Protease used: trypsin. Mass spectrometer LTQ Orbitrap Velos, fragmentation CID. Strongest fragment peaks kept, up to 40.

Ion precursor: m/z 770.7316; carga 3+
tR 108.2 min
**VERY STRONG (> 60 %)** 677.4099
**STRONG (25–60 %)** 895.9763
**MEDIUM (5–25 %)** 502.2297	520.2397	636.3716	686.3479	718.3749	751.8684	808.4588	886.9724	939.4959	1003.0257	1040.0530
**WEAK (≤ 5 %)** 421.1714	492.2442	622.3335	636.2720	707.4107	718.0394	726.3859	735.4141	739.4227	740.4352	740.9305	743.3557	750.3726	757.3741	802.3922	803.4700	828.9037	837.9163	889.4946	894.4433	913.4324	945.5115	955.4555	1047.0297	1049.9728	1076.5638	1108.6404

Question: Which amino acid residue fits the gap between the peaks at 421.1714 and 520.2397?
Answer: Difference 99.0683, in line with valine (V) (residue mass 99.0684).

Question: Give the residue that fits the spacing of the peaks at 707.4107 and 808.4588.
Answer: The observed gap, 101.0481, agrees with the residue mass of threonine (T), 101.0477.

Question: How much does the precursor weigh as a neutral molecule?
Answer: (m/z − 1.00728) × 3 = 2309.173 Da.

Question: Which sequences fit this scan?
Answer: ASFDVPQ[+0.9840]IRENLMTAFSAIAK
Match probability: 85%
Alternative assignments: ASFDVPQIREN[+0.9840]LMTAFSAIAK (confidence 10%)
These differ only in where the modification sits.

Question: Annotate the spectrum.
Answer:
421.1714: b4
492.2442: a5
502.2297: b5-H2O
520.2397: b5
636.3716: y6
686.3479: b12++
707.4107: y7
718.0394: y19+++
718.3749: y19+++ isotope
726.3859: y13++
743.3557: b13-NH3++
751.8684: b13++
802.3922: b14++
808.4588: y8
828.9037: b15-H2O++
837.9163: b15++
886.9724: y16-H2O++
895.9763: y16++
939.4959: y9
945.5115: y17++
1003.0257: y18++
1047.0297: b19++
1076.5638: y19++